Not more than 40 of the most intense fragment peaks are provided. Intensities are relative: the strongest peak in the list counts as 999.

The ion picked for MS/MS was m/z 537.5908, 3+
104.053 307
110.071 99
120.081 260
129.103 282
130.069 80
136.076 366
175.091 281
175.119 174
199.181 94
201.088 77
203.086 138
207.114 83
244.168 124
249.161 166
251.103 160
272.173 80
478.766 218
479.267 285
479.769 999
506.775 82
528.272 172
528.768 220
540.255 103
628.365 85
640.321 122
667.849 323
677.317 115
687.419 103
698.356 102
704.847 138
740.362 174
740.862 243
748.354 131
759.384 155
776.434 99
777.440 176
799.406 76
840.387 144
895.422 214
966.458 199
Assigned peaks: 540.255 is y3 +YRW[Oxidation] | 677.317 is y4 +H | 748.354 is y5 +A | 895.422 is y6 +F | 966.458 is y7 +A | 640.321 is y10²⁺ +ANK | 704.847 is y11²⁺ +E | 740.362 is y12²⁺ +A | 203.086 is b2 +MA | 175.091 is a2 | 528.272 is internal-AHYR | 104.053 is immonium M | 110.071 is immonium H | 120.081 is immonium F | 136.076 is immonium Y | 740.862 is y12²⁺+i
Leading candidate: MAEANKAFAHYRW[Oxidation] [likely, 70%]
Observed mass: 1609.751 Da

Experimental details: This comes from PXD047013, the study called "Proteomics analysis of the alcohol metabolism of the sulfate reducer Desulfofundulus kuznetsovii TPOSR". The biological material was derived from Desulfofundulus sp. TPOSR. The proteins underwent trypsin digestion. Tandem mass spectra were obtained on Orbitrap Exploris 480 by means of HCD fragmentation.